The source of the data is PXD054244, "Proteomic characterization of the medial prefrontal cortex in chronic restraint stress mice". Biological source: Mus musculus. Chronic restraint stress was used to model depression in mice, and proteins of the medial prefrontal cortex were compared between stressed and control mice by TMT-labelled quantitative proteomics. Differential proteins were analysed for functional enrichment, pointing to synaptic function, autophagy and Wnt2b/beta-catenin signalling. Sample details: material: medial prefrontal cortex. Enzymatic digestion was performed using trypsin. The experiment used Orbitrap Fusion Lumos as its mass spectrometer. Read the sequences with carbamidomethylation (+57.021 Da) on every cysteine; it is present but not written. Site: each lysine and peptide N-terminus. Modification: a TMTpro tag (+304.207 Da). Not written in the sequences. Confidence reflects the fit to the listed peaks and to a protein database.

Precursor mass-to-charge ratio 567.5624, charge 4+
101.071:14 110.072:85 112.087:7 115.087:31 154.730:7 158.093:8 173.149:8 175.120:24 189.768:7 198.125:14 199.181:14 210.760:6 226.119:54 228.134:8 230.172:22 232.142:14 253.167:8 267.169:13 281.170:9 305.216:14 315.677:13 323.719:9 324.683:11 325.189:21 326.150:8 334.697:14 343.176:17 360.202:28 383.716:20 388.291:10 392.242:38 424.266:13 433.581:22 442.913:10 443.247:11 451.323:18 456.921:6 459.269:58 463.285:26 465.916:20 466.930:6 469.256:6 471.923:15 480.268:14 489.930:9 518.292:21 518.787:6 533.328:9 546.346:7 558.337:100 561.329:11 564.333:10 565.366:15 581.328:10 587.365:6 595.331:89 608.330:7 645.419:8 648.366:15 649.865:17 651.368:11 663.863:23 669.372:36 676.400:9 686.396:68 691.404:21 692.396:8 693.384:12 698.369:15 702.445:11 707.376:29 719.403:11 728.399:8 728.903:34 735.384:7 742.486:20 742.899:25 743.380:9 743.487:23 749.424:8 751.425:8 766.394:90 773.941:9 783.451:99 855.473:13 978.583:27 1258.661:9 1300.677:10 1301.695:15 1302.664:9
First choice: SATSDIRPGHSAPQVVQGR (0.99)
Chemical formula: C89[13C]7H160N30[15N]2O31; Calculated monoisotopic mass: 2266.2103 Da; Error: +4.5 ppm; Intensity explained: 63%; Protein: NHS-like protein 2 (Nhsl2, B1AXH1); Position in protein: 309-327; Organism: Mus musculus; Precursor neutral mass: 2266.220 Da; Residues the ladder does not order: I6-R7, P8-G9
Interpreted peaks:
m/z 558.337: y5
m/z 783.451: y7
m/z 766.394: b5
m/z 595.331: b9++
m/z 110.072: imm. H
m/z 686.396: y6
m/z 459.269: y4
m/z 226.119: internal PQ
m/z 392.242: b1
m/z 669.372: y6-NH3
m/z 707.376: b11++
m/z 360.202: y3
m/z 463.285: b2
m/z 742.899: b12++
m/z 175.120: y1
m/z 663.863: b10++
m/z 325.189: internal PQV
m/z 518.292: b7++
m/z 383.716: y7-NH3++
m/z 343.176: y3-NH3
m/z 471.923: b11+++
m/z 698.369: b18+++
m/z 305.216: tag ion
m/z 198.125: internal PQ-CO
m/z 232.142: y2
m/z 101.071: imm. Q
m/z 424.266: internal IRPG
m/z 651.368: b4
m/z 443.247: b10+++ isotope
m/z 442.913: b10+++
m/z 564.333: b3
m/z 751.425: y14++
m/z 228.134: internal QV
m/z 158.093: y1-NH3
m/z 112.087: imm. R-NH3